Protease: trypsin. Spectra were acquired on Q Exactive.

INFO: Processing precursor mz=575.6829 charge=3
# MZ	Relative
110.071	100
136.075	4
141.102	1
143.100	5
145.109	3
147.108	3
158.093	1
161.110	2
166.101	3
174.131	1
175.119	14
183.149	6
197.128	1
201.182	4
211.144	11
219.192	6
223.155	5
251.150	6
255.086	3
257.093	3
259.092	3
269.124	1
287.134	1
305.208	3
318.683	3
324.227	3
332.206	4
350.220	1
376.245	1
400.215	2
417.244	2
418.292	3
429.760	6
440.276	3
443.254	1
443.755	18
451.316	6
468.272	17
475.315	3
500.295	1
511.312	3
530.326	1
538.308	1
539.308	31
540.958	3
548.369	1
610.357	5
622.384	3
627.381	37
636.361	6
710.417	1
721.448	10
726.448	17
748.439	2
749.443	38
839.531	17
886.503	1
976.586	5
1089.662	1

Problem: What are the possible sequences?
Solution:
- [+304.2054]-YAPLHLVPLIER [99%]

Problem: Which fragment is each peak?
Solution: imm H 110.07 | b4 749.44 | y5 627.38 | b2 539.31 | b5^2 443.76 | y6 726.45 | b1 468.27 | y7 839.53 | y1 175.12 | internal-PL 211.14 | a4 721.45 | internal-LH 251.15 | b3 636.36 | internal-PL-CO 183.15 | y5-NH3 610.36 | internal-LH-CO 223.16 | y8 976.59 | imm Y 136.08 | intact tag 305.21 | a1 440.28 | internal-PLI 324.23 | a2 511.31 | y3 417.24 | y3-NH3 400.22 | y2-NH3 287.13 | b6^2 500.30 | y4 530.33 | y1-NH3 158.09 | b5 886.50 | y9 1089.66 | internal-VP 197.13

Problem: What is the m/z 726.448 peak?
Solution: It is y6 at m/z 726.448: the last 6 residues (VPLIER), charge 1+.

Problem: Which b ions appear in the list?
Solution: b1, b2, b3, b4, b5 and b6.